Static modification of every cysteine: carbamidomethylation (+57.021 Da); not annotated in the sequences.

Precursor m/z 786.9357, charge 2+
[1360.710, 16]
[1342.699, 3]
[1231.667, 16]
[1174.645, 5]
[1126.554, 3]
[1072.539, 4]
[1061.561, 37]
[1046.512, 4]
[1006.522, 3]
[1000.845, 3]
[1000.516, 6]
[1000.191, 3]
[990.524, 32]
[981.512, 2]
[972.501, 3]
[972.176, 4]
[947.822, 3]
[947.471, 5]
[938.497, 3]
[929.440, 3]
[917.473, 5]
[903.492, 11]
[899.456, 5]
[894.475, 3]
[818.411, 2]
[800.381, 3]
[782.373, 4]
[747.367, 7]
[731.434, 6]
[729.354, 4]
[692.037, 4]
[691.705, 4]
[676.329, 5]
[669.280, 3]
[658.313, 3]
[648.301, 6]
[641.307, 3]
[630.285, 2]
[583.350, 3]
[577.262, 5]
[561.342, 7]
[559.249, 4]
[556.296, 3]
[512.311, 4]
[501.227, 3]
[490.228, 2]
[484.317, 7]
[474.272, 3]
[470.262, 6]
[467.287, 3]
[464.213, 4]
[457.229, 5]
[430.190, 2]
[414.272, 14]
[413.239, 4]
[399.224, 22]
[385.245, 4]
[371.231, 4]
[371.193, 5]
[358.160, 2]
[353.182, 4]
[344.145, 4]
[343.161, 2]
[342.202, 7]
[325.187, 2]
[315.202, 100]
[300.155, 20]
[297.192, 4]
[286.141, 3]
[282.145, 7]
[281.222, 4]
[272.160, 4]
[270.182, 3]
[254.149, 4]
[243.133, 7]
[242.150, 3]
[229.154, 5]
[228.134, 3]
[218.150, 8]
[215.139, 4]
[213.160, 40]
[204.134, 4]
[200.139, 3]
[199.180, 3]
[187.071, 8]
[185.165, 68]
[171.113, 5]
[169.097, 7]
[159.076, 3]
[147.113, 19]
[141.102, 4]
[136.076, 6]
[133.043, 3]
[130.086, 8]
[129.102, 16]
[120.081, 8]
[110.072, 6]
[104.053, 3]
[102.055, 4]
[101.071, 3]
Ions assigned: 102.055 (E immonium), 120.081 (F immonium), 129.102 (y1-H2O), 130.086 (y1-NH3), 141.102 (int. PA-CO), 147.113 (y1), 159.076 (int. AS), 169.097 (int. PA), 171.113 (int. GL), 185.165 (a2), 187.071 (int. EG), 200.139 (y2-H2O), 213.160 (b2), 215.139 (int. IE-CO), 218.150 (y2), 228.134 (int. GGL), 242.150 (int. GLA), 243.133 (int. IE), 254.149 (int. LAS-H2O), 272.160 (int. LAS), 282.145 (int. IEG-H2O), 297.192 (y3-H2O), 300.155 (int. IEG), 315.202 (y3), 342.202 (b3), 343.161 (int. DGGL), 371.193 (int. EGLA), 371.231 (a4), 399.224 (b4), 413.239 (int. IEGL), 414.272 (y4), 512.311 (b5), 561.342 (y5), 583.350 (b6), 903.492 (y9), 990.524 (y10), 1061.561 (y11), 1174.645 (y12), 1231.667 (y13), 1342.699 (y14-H2O), 1360.710 (y14)
Proposed sequence: VIEGLASDGGLFVPAK (0.99)
Molecular formula: C72H117N17O22
Calculated mass: 1571.8559 Da
Error: +0.6 ppm
Intensity explained: 71%
Bonds covered: 11 of 15
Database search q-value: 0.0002
From protein: Threonine synthase-like 1 (THNSL1, Q8IYQ7)
Protein positions: 255-270
Peptide ends: one end was not made by the enzyme
Residues the ladder does not order: V1-I2, D8-L11

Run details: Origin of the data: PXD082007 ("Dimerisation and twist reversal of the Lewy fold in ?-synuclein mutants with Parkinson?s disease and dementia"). Organism: Homo sapiens. Sample conditions: material: brain; extract: sarkosyl-insoluble fraction; method: label-free LC-MS/MS, Q Exactive Plus. Digestion of the proteins employed trypsin. Fragmented using HCD.